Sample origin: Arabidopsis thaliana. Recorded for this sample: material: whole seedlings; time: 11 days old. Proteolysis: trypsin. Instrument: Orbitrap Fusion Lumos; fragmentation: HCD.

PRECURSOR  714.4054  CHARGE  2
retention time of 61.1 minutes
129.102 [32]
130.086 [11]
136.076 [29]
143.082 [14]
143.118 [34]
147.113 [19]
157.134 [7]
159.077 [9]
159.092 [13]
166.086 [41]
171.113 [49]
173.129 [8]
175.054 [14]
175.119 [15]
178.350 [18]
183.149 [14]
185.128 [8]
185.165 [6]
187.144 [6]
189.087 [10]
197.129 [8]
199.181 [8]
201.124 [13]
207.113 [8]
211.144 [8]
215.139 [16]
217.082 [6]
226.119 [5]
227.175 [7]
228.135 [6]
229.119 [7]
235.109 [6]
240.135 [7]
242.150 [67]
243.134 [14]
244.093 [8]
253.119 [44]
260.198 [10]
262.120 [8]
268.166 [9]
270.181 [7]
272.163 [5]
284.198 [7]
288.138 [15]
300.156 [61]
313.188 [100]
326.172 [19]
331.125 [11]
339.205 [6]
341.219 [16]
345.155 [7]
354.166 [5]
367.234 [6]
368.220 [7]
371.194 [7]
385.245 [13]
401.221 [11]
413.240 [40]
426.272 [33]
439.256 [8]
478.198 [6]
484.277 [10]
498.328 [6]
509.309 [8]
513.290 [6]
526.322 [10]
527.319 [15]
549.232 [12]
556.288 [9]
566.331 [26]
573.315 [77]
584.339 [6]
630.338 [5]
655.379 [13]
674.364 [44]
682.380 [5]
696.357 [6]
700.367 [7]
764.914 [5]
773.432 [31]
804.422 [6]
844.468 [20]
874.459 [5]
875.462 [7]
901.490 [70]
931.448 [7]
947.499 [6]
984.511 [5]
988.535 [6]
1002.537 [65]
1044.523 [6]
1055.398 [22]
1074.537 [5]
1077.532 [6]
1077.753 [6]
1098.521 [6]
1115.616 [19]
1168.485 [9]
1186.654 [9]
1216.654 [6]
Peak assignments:
b1 143.08
internal-VA-CO 143.12
internal-AL-CO 157.13
internal-TG 159.08
internal-VA 171.11
internal-VT-CO 173.13
y1 175.12
internal-AL 185.13
internal-LT-CO 187.14
internal-LT-H2O 197.13
internal-VT 201.12
internal-LT 215.14
internal-GAV 228.14
b2 242.15
internal-LTG 272.16
internal-VAL 284.20
b3 313.19
internal-VALT 385.25
b4 426.27
b5-H2O 509.31
b5 527.32
y5-NH3 556.29
b6-H2O 566.33
y5 573.32
b6 584.34
b7 655.38
y6 674.36
y7 773.43
y8 844.47
y9 901.49
y10 1002.54
y11 1115.62
y12 1186.65
Suggested sequence: [Carbamyl]-VVALTGAVTPPGFR, probability 0.90
Chemical formula: C65H106N18O18 | Error: +2.1 ppm | Share of listed intensity explained: 52% | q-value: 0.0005 | Observed mass: 1426.796 Da | Order not fixed by the main ion series: P10-F13